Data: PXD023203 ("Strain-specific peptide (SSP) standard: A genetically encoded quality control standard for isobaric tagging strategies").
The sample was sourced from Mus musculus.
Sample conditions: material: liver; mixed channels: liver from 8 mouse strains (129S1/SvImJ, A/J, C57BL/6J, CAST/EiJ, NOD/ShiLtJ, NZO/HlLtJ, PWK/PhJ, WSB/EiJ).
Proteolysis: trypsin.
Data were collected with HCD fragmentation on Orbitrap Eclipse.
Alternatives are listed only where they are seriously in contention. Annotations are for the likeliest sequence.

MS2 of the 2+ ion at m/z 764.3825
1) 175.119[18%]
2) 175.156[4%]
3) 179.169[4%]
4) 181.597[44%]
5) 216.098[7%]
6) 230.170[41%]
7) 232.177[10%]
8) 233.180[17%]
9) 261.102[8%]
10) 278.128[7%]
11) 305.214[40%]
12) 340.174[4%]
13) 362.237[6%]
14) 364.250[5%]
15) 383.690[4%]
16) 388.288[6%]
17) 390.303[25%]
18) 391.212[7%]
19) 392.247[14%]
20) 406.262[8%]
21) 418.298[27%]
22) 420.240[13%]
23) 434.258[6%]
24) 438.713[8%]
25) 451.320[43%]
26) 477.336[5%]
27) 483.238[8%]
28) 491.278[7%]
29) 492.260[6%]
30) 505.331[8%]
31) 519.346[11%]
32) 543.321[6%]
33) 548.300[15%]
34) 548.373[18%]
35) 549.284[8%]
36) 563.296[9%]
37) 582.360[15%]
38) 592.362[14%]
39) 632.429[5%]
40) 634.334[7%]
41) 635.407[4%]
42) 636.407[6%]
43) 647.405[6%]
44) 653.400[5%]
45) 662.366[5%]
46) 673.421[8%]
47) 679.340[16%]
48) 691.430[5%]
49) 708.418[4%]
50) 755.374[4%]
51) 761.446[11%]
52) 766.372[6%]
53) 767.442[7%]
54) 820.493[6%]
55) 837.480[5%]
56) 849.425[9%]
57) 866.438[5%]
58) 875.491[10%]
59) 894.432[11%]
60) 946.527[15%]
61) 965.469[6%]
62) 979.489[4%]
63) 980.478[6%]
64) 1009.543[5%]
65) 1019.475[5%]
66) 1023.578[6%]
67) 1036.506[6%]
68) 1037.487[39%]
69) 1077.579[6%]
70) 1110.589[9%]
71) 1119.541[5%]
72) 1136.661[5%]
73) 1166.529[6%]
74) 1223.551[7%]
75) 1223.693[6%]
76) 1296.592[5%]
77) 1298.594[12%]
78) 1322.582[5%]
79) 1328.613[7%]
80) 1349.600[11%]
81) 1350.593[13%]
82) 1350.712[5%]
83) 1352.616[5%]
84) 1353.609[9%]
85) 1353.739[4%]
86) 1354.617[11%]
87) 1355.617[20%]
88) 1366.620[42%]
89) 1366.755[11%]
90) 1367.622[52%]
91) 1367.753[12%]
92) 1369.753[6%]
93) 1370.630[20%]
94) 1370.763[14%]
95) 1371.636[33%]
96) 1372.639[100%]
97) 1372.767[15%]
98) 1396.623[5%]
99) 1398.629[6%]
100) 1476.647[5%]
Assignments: y1+ +R 175.119 | y2+ +C 278.128 | y3+ +I 391.212 | y4+ +T 492.260 | y5+ +A 563.296 | y6+ +A 634.334 | y8+ +SQ 849.425 | y10+ +GM 1037.487 | y11+ +E 1166.529 | b1+ +[TMTpro]-G 362.237 | b2+ +E 491.278 | b3+ +G 548.300 | b4+ +M 679.340 | b5+ +S 766.372 | b6+ +Q 894.432 | b7+ +A 965.469 | b8+ +A 1036.506 | y2-NH3+ 261.102 | b8-NH3+ 1019.475 | b9-H2O+ 1119.541 | a6+ 866.438 | precursor-H2O++ 755.374 | intact tag 305.214
Likeliest peptide: [TMTpro]-GEGMSQAATICR - 99%
Molecular formula: C55[13C]7H107N17[15N]2O21S2
Theoretical neutral mass: 1526.7506 Da
Error: -0.1 ppm
Intensity explained: 20%
Bonds covered: 11 of 11
Source protein: Fumarylacetoacetase (Fah, P35505)
Protein's organism: Mus musculus
Precursor neutral mass: 1526.750 Da
Residues whose order the peaks leave open: none